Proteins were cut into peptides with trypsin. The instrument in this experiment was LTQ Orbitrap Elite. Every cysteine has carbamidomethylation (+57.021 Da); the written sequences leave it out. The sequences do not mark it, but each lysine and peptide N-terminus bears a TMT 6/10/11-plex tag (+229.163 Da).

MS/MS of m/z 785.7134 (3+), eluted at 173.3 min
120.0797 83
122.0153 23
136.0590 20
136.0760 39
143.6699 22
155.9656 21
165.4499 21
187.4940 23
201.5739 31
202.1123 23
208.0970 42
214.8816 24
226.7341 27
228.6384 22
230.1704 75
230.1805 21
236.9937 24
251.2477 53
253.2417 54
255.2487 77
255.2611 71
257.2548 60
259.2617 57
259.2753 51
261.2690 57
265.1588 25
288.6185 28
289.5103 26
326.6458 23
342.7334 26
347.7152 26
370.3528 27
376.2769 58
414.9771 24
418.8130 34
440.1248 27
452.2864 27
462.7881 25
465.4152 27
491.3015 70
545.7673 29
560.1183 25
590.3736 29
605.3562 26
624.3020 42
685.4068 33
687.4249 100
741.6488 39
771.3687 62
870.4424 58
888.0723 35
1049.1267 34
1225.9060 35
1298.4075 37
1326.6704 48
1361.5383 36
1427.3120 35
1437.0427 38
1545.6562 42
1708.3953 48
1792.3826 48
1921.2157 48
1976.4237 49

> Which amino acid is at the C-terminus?
K, lysine.

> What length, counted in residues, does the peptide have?
Peptide length = 15 residues.

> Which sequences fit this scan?
SFCFVEFEDYDPVDK
Estimated probability: 0.99

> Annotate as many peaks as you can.
m/z 120.0797: Imm-F
m/z 136.0760: Imm-Y
m/z 230.1704: tag ion
m/z 376.2769: y1
m/z 491.3015: y2
m/z 590.3736: y3
m/z 624.3020: b3
m/z 687.4249: y4
m/z 771.3687: b4
m/z 870.4424: b5

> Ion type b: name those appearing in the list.
b3, b4 and b5.

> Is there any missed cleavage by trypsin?
Missed cleavages: none.

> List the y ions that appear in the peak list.
y1, y2, y3 and y4.

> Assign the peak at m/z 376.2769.
That's y1 at m/z 376.2769, in other words the last residue (K), charge 1+.